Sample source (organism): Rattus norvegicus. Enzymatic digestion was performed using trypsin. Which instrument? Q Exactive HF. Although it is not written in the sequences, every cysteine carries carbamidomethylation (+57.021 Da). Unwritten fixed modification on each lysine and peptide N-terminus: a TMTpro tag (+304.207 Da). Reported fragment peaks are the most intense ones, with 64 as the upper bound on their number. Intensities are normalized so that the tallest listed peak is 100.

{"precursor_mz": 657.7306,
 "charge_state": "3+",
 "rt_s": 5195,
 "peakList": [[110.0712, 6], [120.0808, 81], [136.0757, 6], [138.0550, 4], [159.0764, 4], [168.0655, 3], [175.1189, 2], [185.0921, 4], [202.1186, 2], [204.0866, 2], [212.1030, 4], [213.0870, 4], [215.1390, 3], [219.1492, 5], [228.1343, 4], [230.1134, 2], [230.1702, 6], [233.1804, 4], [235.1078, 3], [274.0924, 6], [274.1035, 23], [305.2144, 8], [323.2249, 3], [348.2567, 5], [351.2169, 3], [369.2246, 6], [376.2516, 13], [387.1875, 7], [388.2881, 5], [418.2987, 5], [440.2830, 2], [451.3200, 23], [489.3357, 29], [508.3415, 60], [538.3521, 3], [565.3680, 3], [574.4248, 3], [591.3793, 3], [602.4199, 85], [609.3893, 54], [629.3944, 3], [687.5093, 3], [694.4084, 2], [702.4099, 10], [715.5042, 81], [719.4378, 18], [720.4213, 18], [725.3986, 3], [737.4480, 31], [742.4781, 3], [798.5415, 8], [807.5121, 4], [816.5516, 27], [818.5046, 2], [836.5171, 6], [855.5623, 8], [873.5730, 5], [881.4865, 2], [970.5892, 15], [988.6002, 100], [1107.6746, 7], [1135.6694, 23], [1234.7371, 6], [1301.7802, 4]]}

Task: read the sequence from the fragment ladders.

The precursor at m/z 657.7306 with charge 3+ has a neutral mass of 1970.170 Da.

Reading from the C-terminal end, the y series starts at water plus a proton (19.018):
y1 451.3200: +432.3022 = K(+304.21)
y2 508.3415: +57.0215 = G
y3 609.3893: +101.0478 = T
y4 737.4480: +128.0587 = Q
y5 836.5171: +99.0691 = V
Beyond the last y ion, up to the whole peptide (MH+): 1134.66 = residues not identified by this step

b ladder as read from the N-terminus, with a proton (1.007) as the base:
b1 376.2516: +375.2443 = A with the terminal +304.21
b2 489.3357: +113.0841 = L/I
b3 602.4199: +113.0842 = L/I
b4 715.5042: +113.0843 = L/I
b5 816.5516: +101.0474 = T
b6 873.5730: +57.0214 = G
b7 988.6002: +115.0272 = D
b8 1135.6694: +147.0692 = F
b9 1234.7371: +99.0677 = V

The peptide comes out as ALLLTGDFVQTGK, calculated mass 1970.170 Da. These steps cannot tell L from I.

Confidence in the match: 99%
Ions assigned: 120.0808 Imm-F, 159.0764 internal TG, 202.1186 internal QT-CO, 212.1030 internal QT-H2O, 215.1390 internal LT, 228.1343 internal VQ, 230.1134 internal QT, 274.1035 internal TGD, 305.2144 whole tag, 348.2567 a1, 369.2246 y4^2, 376.2516 b1, 387.1875 internal LTGD, 451.3200 y1, 489.3357 b2, 508.3415 y2, 574.4248 a3, 591.3793 y3-H2O, 602.4199 b3, 609.3893 y3, 687.5093 a4, 715.5042 b4, 719.4378 y4-H2O, 720.4213 y4-NH3, 737.4480 y4, 798.5415 b5-H2O, 816.5516 b5, 818.5046 y5-H2O, 836.5171 y5, 855.5623 b6-H2O, 873.5730 b6, 970.5892 b7-H2O, 988.6002 b7, 1107.6746 a8, 1135.6694 b8, 1234.7371 b9